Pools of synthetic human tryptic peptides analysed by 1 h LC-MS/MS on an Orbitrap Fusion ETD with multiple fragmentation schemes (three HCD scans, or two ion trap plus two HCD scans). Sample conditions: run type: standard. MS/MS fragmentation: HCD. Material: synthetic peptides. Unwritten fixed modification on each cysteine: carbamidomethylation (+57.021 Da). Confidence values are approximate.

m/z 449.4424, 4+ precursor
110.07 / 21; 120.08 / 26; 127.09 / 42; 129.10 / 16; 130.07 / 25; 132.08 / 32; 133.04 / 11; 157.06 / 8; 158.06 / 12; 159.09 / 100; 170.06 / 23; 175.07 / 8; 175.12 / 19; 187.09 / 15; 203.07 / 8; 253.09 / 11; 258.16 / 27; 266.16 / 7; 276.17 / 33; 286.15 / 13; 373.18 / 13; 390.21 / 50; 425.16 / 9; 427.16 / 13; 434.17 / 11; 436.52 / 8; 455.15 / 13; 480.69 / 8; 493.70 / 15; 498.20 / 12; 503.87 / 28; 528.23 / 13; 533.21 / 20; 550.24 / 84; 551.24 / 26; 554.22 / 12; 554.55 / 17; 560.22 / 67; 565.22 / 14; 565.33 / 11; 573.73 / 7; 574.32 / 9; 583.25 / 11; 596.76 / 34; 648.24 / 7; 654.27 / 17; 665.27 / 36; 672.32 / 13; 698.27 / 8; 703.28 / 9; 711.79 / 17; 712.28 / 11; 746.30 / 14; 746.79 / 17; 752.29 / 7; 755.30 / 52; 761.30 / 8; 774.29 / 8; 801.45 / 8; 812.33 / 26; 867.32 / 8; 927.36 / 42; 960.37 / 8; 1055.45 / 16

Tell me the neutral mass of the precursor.
Neutral mass: 1793.740 Da; formula: (m/z − 1.00728) × 4.

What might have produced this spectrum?
VWSDDHKDFDCNTR (confidence 99%)

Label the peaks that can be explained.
{"110.07": "Imm-H", "120.08": "Imm-F", "133.04": "Imm-C(cam)", "159.09": "Imm-W", "175.07": "int. SD-CO", "175.12": "y1", "203.07": "int. SD", "253.09": "int. DH", "258.16": "a2", "266.16": "int. HK", "276.17": "y2", "286.15": "b2", "373.18": "b3", "390.21": "y3", "436.52": "y10^3+", "455.15": "int. SDDH", "503.87": "y12^3+", "528.23": "y8^2+", "533.21": "y4-NH3", "550.24": "y4", "596.76": "y9^2+", "648.24": "y5-NH3", "654.27": "y10^2+", "665.27": "y5", "703.28": "b11^2+", "711.79": "y11^2+", "746.30": "y12-H2O^2+", "746.79": "y12-NH3^2+", "755.30": "y12^2+", "812.33": "y6", "927.36": "y7", "1055.45": "y8"}

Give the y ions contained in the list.
y1, y2, y3, y4, y5, y6, y7, y8, y9, y10, y11 and y12.